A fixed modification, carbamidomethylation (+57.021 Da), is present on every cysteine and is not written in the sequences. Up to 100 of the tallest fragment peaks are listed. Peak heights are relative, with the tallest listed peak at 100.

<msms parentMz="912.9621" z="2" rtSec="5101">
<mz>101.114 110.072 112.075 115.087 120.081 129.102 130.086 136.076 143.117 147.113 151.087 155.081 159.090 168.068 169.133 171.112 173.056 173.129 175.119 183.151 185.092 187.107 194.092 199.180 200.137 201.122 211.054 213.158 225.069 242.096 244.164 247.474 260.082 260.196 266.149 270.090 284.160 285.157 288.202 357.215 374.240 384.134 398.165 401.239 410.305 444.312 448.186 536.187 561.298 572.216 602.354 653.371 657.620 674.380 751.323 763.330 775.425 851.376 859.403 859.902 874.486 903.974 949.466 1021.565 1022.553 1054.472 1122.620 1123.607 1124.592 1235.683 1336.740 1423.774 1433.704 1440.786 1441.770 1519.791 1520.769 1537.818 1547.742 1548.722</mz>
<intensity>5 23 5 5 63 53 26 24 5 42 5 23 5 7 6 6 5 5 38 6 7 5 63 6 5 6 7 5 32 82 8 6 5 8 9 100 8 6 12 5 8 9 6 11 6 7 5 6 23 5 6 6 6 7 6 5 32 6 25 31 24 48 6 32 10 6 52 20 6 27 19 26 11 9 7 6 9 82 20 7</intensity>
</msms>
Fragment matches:
175.119 → y1
288.202 → y2
561.298 → y5
674.380 → y6
775.425 → y7
874.486 → y8
1021.565 → y9
1122.620 → y10
1235.683 → y11
1336.740 → y12
1423.774 → y13
1537.818 → y14
1519.791 → y14-H2O
1520.769 → y14-NH3
270.090 → b2-H2O
384.134 → b3-H2O
572.216 → b5-H2O
173.129 → int VT-CO
201.122 → int VT
401.239 → int VTLS
120.081 → imm. F
Likeliest peptide: (ac)-NMNSTLTFVTLSGELR [near certain]
Calculated monoisotopic mass: 1823.9087 Da; Mass error: +0.5 ppm; Intensity explained: 42%; Cleavages seen: 12 of 15; Protein's organism: Homo sapiens; Observed mass: 1823.910 Da

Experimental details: The sample material stems from Homo sapiens. Experimental condition: material: liver tissue; method: LC-MS/MS, Q Exactive HF. Digestion: trypsin. How were the ions fragmented? By HCD.